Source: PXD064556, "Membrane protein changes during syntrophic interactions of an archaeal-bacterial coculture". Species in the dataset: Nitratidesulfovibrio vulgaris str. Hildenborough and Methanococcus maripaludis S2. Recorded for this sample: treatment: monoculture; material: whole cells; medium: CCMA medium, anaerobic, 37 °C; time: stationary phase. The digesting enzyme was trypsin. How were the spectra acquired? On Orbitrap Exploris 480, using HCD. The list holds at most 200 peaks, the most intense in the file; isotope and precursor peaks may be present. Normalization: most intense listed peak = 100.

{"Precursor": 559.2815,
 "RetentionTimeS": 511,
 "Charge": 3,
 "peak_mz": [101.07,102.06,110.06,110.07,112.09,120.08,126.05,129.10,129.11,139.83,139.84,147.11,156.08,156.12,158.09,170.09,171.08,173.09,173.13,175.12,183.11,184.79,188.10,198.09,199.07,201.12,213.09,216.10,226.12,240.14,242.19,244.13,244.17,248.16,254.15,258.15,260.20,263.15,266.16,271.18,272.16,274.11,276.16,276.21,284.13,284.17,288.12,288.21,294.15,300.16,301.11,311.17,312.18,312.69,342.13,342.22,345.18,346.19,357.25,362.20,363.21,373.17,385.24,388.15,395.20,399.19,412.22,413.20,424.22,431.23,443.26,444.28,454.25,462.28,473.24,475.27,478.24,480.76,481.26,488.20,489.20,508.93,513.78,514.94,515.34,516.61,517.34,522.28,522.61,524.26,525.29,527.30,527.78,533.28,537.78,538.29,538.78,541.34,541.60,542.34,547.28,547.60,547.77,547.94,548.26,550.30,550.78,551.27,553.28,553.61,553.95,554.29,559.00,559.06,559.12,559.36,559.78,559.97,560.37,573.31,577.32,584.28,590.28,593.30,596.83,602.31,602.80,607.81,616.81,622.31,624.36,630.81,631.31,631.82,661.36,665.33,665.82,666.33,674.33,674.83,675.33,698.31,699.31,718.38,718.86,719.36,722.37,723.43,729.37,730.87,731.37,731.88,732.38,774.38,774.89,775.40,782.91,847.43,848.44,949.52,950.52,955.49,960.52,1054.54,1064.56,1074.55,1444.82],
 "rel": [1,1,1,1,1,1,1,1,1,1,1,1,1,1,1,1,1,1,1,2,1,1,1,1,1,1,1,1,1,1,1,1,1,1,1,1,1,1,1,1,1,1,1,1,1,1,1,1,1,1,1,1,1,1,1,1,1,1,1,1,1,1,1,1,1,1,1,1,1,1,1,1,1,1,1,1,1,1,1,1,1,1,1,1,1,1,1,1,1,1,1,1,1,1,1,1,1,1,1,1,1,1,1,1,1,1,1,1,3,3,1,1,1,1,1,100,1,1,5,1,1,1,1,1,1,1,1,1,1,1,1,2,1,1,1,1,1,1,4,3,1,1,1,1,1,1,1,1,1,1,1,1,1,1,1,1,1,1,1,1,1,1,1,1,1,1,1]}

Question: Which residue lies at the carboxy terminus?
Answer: Residue: aspartate (D).

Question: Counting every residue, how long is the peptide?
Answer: The peptide is 15 residues long.

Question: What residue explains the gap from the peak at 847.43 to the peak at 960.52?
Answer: The peaks are 113.09 apart, matching leucine or isoleucine (L/I) with residue mass 113.08.

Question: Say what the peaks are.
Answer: a1+ = 101.07 | Imm-E = 102.06 | Imm-R-NH3 = 112.09 | SI-CO internal = 173.13 | SI-H2O internal = 183.11 | a2+ = 188.10 | b2-H2O+ = 198.09 | b2-NH3+ = 199.07 | SI internal = 201.12 | b2+ = 216.10 | KD internal = 244.13 | EK internal = 258.15 | SGE internal = 274.11 | IGE internal = 300.16 | GEN internal = 301.11 | b3-H2O+ = 311.17 | SISG internal = 345.18 | SGEN internal = 388.15 | b4-NH3+ = 399.19 | y7++ = 424.22 | b5+ = 473.24 | y8++ = 480.76 | y8++ 13C = 481.26 | y4+ = 533.28 | y9++ = 537.78 | prec-H2O+++ = 553.28 | prec-H2O+++ 13C = 553.61 | prec-H2O+++ 13C2 = 553.95 | prec-H2O+++ 13C3 = 554.29 | b6-H2O+ = 584.28 | y10-H2O++ = 593.30 | y10++ = 602.31 | y10++ 13C = 602.80 | y11-NH3++ = 622.31 | y11++ = 630.81 | y11++ 13C = 631.31 | y11++ 13C2 = 631.82 | y5+ = 661.36 | y12-H2O++ = 665.33 | y12-NH3++ = 665.82 | y12++ = 674.33 | y12++ 13C = 674.83 | b7-H2O+ = 698.31 | y13-NH3++ = 722.37 | y13++ = 730.87 | y13++ 13C = 731.37 | y13++ 13C2 = 731.88 | y13++ 13C3 = 732.38 | y14++ = 774.38 | y7+ = 847.43 | y7+ 13C = 848.44 | y8+ = 960.52 | y9+ = 1074.55

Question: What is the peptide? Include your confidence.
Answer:
1. QSISGENIGEKRKDD, probability 99%
Apparently also in the isolation window: IKDEKDPEVVAHAAR (3+), giving y1+ = 175.12 | b2+ = 242.19 | y4+ = 454.25 | y5+ = 525.29 | y6+ = 624.36 | y7+ = 723.43 | y9+ = 949.52 | b9+ = 1054.54